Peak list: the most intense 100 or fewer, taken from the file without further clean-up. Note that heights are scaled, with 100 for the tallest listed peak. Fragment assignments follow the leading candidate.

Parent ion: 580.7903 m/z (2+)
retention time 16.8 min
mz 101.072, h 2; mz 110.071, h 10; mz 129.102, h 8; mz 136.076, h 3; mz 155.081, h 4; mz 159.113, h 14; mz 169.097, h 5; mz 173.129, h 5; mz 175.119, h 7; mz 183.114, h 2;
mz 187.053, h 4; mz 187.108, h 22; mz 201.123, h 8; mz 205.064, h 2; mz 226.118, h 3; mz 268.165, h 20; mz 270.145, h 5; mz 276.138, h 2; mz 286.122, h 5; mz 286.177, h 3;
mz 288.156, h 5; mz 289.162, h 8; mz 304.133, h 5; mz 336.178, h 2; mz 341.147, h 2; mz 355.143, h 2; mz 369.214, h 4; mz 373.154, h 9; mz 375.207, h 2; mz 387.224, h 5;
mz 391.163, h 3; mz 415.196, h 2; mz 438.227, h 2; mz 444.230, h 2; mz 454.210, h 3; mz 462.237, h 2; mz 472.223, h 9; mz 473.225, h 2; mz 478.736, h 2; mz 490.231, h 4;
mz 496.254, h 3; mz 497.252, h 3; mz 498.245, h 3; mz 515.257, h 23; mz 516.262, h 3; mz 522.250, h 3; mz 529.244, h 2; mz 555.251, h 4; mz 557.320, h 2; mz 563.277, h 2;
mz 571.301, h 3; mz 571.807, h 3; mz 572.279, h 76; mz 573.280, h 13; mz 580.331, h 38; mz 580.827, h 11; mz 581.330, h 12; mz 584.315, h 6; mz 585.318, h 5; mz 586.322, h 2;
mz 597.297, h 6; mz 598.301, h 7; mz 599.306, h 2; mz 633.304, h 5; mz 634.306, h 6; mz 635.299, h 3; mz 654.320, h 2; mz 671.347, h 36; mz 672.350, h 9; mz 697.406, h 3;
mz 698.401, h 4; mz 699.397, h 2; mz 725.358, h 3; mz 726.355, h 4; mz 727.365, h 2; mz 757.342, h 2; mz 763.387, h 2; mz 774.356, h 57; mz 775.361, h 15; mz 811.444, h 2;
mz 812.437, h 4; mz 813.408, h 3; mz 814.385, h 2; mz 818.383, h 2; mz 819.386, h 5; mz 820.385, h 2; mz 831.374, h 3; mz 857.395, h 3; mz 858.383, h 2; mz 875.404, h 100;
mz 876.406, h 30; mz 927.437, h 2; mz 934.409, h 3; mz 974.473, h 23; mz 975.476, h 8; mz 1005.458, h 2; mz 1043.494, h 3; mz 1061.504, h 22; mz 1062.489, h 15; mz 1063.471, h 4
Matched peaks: 155.081 = internal GP, 159.113 = a2, 169.097 = b2-18, 173.129 = internal VT-28, 175.119 = y1, 183.114 = internal VT-18, 187.053 = internal TC-18, 187.108 = b2, 201.123 = internal VT, 205.064 = internal TC, 268.165 = b3-18, 270.145 = internal SVT-18, 286.122 = internal VTC-18, 286.177 = b3, 288.156 = internal SVT, 289.162 = y2, 304.133 = internal VTC, 336.178 = y6^2, 341.147 = internal PEN, 369.214 = b4-18, 387.224 = b4, 391.163 = internal SVTC, 462.237 = a5, 472.223 = b5-18, 473.225 = b5-18 M+1, 478.736 = y9-18^2, 490.231 = b5, 515.257 = y4, 516.262 = y4 M+1, 522.250 = y10-18^2, 555.251 = y5-17, 572.279 = y5, 573.280 = y5 M+1, 654.320 = y6-17, 671.347 = y6, 672.350 = y6 M+1, 725.358 = b8-18, 774.356 = y7, 775.361 = y7 M+1, 857.395 = y8-18, 858.383 = y8-17, 875.404 = y8, 876.406 = y8 M+1, 974.473 = y9, 975.476 = y9 M+1, 1043.494 = y10-18, 1061.504 = y10
Matches:
* VSVTCVGPENR	99%
Calculated monoisotopic mass: 1159.5656 Da | Precursor error: +0.4 ppm | Matched intensity: 71% | Cleavages seen: 9 of 10 | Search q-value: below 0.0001 | Protein match: Multifunctional fusion protein (lpxC, B2UNL5) | Residues: 157-167 | Order not shown by the fragments: P8-E9
Probable second peptide in the scan: SGRPSVLNNSQTSFSR (3+), giving 496.254 = y4, 584.315 = b6, 597.297 = y5, 811.444 = b8

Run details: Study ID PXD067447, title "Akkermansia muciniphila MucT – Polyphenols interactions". Sample source (organism): Akkermansia muciniphila ATCC BAA-835. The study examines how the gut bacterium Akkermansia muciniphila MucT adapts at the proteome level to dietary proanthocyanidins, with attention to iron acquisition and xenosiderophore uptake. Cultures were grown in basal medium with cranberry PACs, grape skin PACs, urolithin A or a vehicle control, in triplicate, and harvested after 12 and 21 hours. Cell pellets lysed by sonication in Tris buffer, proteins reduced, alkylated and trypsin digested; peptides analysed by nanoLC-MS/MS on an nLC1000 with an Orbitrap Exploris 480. The sample: strain: MucT (ATCC BAA-835); material: cells; medium: basal medium; treatment: vehicle control; time: 12 h. The enzyme used for digestion was trypsin. Measured on Orbitrap Exploris 480 (HCD).